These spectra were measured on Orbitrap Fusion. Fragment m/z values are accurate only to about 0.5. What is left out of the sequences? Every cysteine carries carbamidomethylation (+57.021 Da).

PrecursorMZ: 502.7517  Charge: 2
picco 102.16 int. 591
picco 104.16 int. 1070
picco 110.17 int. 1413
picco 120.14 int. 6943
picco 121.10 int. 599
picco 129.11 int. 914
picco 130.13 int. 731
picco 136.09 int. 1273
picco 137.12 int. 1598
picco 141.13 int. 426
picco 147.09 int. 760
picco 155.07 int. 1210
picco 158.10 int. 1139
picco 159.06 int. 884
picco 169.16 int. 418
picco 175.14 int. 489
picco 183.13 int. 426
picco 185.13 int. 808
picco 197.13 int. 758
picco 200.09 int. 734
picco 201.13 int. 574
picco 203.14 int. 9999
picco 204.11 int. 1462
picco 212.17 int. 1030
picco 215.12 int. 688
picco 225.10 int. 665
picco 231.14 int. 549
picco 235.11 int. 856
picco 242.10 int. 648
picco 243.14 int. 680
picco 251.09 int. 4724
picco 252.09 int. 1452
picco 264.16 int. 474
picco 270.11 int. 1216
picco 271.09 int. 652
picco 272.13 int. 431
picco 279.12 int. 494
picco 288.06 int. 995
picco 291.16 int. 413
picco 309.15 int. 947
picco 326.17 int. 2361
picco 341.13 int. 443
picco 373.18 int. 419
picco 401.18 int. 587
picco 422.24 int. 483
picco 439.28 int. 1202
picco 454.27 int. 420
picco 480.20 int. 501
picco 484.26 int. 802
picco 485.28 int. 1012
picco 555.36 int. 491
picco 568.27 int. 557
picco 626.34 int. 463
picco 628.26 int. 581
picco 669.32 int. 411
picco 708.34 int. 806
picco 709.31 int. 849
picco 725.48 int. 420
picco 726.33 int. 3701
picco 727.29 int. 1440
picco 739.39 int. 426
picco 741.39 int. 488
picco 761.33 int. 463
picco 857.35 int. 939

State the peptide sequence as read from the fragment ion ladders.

Converting the precursor at m/z 502.7517 (2+) to neutral mass gives 1003.489 Da.

y series, read from the C-terminus, beginning at water plus a proton (19.018):
y 155.07: +136.05 = a stretch of undetermined residues
y 212.17: +57.10 = G
y 326.17: +114.00 = N
y 439.28: +113.11 = L/I
y 568.27: +128.99 = E
y 669.32: +101.05 = T
y 726.33: +57.01 = G
y 857.35: +131.02 = M
Going from the last y ion to the whole peptide (MH+): 147.15 = F

So far the sequence reads FMGTELNG<136.05>, with masses in place of the unread parts. L = Leu or Ile.

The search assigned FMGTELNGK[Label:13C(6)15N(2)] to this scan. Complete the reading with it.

Gap 136.05 -> K[Label:13C(6)15N(2)] (136.109)
Whole peptide: calculated 1003.489 Da, measured 1003.489.

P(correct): 99%
Assignments: 155.07 = y1; 212.17 = y2; 326.17 = y3; 439.28 = y4; 568.27 = y5; 669.32 = y6; 726.33 = y7; 857.35 = y8; 279.12 = b2; 137.12 = y1-H2O; 309.15 = y3-NH3; 422.24 = y4-NH3; 708.34 = y7-H2O; 709.31 = y7-NH3; 251.09 = a2; 104.16 = immonium M; 727.29 = y7+i